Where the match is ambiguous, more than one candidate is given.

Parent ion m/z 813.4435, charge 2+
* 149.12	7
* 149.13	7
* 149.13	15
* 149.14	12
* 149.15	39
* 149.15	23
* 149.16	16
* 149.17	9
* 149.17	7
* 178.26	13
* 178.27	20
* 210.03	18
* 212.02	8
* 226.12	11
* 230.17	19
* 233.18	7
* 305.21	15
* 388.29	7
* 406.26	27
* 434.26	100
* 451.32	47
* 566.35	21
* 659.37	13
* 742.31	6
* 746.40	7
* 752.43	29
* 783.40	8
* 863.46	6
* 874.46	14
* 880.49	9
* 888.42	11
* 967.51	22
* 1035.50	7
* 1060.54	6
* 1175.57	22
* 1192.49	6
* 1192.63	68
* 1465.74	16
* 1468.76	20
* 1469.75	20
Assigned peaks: int. PQ 226.12, whole tag 305.21, a(1) 406.26, b(1) 434.26, y(1) 451.32, y(2) 566.35, b(3) 659.37, int. PQSQWD 742.31, b(4) 746.40, y(3) 752.43, y(4)-NH3 863.46, b(5) 874.46, y(4) 880.49, y(5) 967.51, b(6) 1060.54, b(7) 1175.57, y(7) 1192.63
What it could be:
1. (tmtpro)-EPQSQWDK(tmtpro) 0.99
PTMs: a TMTpro tag on the N-terminus and a TMTpro tag on K8; Formula: C60[13C]14H114N14[15N]4O22; Calculated mass: 1624.8706 Da; Bonds covered: 6 of 7; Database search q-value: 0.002; Species: Mus musculus; Order taken from the database: P2-Q3

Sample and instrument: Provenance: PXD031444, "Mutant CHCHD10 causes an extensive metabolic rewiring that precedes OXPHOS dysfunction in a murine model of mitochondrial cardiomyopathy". The sample is from Mus musculus. Enzyme used for proteolysis: trypsin. Instrument: Orbitrap Fusion Lumos, HCD.